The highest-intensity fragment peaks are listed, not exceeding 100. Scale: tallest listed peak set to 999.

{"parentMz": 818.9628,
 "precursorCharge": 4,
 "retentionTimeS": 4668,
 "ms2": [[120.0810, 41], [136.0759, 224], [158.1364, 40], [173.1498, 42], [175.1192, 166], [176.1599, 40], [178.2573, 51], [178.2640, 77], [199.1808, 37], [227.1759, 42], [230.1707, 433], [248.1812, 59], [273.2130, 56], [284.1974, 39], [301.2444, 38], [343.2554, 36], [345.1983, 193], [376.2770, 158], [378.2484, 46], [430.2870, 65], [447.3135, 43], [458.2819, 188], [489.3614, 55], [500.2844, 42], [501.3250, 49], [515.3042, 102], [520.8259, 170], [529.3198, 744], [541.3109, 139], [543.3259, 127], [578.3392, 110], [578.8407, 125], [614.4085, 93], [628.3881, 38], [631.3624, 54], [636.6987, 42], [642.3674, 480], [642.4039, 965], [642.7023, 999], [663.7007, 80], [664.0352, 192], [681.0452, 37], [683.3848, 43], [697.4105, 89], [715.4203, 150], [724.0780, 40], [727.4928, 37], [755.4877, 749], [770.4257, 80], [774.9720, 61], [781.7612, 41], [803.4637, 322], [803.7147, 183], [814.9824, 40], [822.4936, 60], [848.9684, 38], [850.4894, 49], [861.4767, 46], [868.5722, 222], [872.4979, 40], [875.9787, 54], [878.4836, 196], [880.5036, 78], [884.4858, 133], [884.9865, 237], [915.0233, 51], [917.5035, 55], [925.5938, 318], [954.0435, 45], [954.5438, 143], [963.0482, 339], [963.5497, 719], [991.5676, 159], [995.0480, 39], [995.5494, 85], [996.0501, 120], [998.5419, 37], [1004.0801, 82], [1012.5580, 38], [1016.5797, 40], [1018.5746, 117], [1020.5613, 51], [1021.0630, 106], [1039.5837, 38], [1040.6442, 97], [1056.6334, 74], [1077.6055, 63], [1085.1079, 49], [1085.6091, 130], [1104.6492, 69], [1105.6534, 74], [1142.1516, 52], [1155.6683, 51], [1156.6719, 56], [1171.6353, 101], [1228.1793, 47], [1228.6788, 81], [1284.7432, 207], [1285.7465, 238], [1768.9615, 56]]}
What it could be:
- (tmt)-DLAILLGMLDPAEK(tmt)DDK(tmt)GM(ox)PVTAR (0.99)
Mods: a TMT 6/10/11-plex tag on the N-terminus, a TMT 6/10/11-plex tag on K14, a TMT 6/10/11-plex tag on K17 and oxidation on M19
Molecular formula: C135[13C]12H249N32[15N]3O43S2
Calculated monoisotopic mass: 3271.8129 Da
Precursor error: +2.8 ppm
Cleavages seen: 12 of 23
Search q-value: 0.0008
Observed mass: 3271.822 Da
Order not fixed by the main ion series: L9-D10, P11-D16, K17-M19, P20-A23
Peak assignments: 175.1192: y1 | 230.1707: whole tag | 284.1974: LLG internal | 345.1983: b1 | 430.2870: a2 | 458.2819: b2 | 501.3250: a3 | 529.3198: b3 | 543.3259: y5 | 614.4085: a4 | 642.4039: b4 | 663.7007: y14^3 | 683.3848: y7-CH4SO | 727.4928: a5 | 755.4877: b5 | 770.4257: PAEK(tmt)D internal | 868.5722: b6 | 925.5938: b7 | 963.0482: y14-CH4SO^2 | 963.5497: y14-CH4SO^2 iso1 | 995.0480: y14^2 | 995.5494: y14^2 iso1 | 996.0501: y14^2 iso2 | 1018.5746: b15-H2O^2 | 1040.6442: y8-CH4SO | 1056.6334: b8 | 1085.1079: b16^2 | 1104.6492: y8 | 1105.6534: y8 iso1 | 1155.6683: y9-CH4SO | 1156.6719: y9-CH4SO iso1 | 1284.7432: b10 | 1285.7465: b10 iso1

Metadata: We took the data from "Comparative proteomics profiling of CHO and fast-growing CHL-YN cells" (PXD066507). Organism: Cricetulus griseus. Recorded for this sample: tmt channels: CHO-K1-IgG cells, CHL-YN-IgG cells, lung tissue (triplicates); fraction: 24. The proteins underwent trypsin digestion. For these measurements the instrument was Orbitrap Fusion Lumos and fragmentation was done by HCD.